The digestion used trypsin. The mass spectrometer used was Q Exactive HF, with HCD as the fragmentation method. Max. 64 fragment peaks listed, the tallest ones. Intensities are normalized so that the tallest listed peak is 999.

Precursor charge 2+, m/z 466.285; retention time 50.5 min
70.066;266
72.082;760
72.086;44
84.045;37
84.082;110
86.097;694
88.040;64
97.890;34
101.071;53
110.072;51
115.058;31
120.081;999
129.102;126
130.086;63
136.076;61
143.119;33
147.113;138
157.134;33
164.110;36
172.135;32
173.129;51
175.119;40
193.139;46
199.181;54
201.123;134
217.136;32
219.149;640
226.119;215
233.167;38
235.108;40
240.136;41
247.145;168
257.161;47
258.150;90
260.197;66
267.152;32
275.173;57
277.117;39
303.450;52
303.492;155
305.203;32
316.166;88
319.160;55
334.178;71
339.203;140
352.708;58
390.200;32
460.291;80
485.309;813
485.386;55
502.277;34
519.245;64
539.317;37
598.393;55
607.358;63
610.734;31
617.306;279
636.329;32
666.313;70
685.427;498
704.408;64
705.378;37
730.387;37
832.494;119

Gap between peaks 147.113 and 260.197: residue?
The gap comes to 113.084. The residue that fits is leucine or isoleucine (L/I), residue mass 113.084.

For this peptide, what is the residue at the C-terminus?
The residue is lysine (K).

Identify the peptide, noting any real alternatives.
VFSLPQLK 0.99

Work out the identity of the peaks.
P immonium: 70.066
V immonium: 72.082
Q-NH3 immonium: 84.045
K-NH3 immonium: 84.082
L/I immonium: 86.097
Q immonium: 101.071
F immonium: 120.081
y1-H2O: 129.102
y1-NH3: 130.086
y1: 147.113
internal-SL-CO: 173.129
internal-SL: 201.123
a2: 219.149
internal-PQ: 226.119
internal-FS: 235.108
b2: 247.145
y2: 260.197
b3-H2O: 316.166
b3: 334.178
internal-LPQ: 339.203
y4: 485.309
y5: 598.393
y6: 685.427
y7: 832.494

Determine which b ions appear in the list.
b2 and b3.

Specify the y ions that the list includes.
y1, y2, y4, y5, y6 and y7.

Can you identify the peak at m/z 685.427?
m/z 685.427 is labelled y6, which refers to the last 6 residues (SLPQLK), charge 1+.

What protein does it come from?
Lethal(2) giant larvae protein (l(2)gl, P08111), residues 823 to 830.